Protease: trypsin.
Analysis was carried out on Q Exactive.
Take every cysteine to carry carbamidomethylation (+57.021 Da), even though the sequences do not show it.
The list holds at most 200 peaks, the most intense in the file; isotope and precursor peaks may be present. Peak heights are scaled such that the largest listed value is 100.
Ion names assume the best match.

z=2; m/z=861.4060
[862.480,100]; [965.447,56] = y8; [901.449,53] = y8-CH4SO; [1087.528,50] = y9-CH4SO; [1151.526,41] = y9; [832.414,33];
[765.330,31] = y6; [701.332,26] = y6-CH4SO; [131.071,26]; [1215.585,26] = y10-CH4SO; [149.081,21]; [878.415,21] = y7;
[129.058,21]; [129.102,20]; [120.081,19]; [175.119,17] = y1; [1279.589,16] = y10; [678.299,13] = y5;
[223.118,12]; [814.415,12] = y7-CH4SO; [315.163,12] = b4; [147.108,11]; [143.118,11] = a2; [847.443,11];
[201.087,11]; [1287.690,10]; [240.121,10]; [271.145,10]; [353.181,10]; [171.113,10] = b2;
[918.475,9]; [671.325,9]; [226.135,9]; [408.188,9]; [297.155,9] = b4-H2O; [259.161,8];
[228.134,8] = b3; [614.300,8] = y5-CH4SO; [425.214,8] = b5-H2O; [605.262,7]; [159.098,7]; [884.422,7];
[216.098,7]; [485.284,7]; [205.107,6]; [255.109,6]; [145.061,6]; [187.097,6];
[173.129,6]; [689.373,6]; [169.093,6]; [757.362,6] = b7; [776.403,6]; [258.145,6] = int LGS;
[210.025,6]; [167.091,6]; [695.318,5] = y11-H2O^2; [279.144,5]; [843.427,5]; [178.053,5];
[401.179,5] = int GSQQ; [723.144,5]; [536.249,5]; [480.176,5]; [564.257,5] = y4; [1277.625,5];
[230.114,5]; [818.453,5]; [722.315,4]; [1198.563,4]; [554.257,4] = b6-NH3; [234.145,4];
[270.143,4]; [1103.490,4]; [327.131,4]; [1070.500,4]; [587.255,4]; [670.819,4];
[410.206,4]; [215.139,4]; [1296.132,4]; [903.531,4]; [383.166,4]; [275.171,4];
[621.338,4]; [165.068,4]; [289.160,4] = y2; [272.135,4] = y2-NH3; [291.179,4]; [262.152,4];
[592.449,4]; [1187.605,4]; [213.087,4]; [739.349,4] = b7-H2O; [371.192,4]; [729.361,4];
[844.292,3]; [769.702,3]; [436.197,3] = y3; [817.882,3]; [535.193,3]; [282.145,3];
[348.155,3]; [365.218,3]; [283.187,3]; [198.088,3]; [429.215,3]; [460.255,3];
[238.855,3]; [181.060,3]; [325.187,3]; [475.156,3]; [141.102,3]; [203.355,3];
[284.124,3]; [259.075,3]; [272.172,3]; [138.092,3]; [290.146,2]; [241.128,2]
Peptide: GLGSQQWSLSNQM(ox)NR
Reliability: very high, 99%
Alternatives: -
Formula: C70H112N24O25S
Calculated monoisotopic mass: 1720.7951 Da
Error: +1.4 ppm
Matched intensity: 41%
Bonds covered: 13 of 14
Stretches of unproven order: G1-L2